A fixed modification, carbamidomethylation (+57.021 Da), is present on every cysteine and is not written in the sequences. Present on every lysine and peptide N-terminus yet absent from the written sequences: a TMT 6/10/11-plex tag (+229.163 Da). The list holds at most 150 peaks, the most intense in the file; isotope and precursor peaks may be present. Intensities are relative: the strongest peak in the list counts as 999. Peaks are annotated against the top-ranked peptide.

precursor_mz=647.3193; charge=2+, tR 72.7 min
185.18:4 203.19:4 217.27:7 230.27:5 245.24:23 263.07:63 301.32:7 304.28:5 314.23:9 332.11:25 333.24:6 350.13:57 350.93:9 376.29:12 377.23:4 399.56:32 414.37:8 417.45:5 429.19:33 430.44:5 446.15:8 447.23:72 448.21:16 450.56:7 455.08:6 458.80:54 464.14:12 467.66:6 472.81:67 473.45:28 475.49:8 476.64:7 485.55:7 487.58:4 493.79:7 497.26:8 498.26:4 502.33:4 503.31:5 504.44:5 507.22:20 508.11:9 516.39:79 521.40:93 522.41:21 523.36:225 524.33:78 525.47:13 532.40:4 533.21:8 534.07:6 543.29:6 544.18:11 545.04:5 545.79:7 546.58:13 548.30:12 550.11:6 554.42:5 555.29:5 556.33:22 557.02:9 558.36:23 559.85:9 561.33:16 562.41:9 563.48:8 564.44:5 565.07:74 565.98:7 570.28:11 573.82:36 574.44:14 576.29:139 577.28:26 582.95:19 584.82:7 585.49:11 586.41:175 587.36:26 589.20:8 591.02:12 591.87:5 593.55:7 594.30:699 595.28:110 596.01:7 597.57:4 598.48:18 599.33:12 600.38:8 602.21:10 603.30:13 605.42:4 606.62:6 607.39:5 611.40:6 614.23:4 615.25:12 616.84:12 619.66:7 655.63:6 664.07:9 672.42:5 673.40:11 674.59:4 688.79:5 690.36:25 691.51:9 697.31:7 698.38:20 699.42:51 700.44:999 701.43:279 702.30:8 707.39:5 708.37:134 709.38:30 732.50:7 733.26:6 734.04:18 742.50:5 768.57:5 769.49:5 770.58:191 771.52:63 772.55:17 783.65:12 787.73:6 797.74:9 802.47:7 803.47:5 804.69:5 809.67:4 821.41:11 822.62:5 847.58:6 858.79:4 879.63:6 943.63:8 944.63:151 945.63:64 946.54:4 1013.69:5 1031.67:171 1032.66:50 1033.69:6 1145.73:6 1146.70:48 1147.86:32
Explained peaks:
263.07 → y2
350.13 → y3
594.30 → y5
708.37 → y6
473.45 → b2
586.41 → b3
700.44 → b4
944.63 → b6
1031.67 → b7
1146.70 → b8
245.24 → y2-H2O
332.11 → y3-H2O
576.29 → y5-H2O
690.36 → y6-H2O
558.36 → a3
350.93 → y3 isotope
577.28 → y5-H2O isotope
587.36 → b3 isotope
595.28 → y5 isotope
691.51 → y6-H2O isotope
701.43 → b4 isotope
709.38 → y6 isotope
945.63 → b6 isotope
1032.66 → b7 isotope
1147.86 → b8 isotope
Best match: GWLNPFSDE
How sure: 0.99
Modifications: only the fixed ones
Theoretical neutral mass: 1292.6240 Da
Mass error: +0.0 ppm
Intensity explained: 62%
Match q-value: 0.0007
From protein: Uncharacterized protein (PCAL00307_LOCUS6527, A0A7S3ZQY7)
Residues whose order the peaks leave open: G1-W2, P5-F6

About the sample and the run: The sample was taken from Pelagomonas calceolata. Experimental condition: strain: CCMP1756; material: cells; medium: Aquil synthetic seawater; mixed conditions: iron replete, deplete and resupply at high and low light, day and night, plus pooled reference; fraction: 3. Digestion was done with trypsin. Instrument = LTQ Orbitrap Velos; fragmentation = CID. Fragment m/z values are accurate only to about 0.5.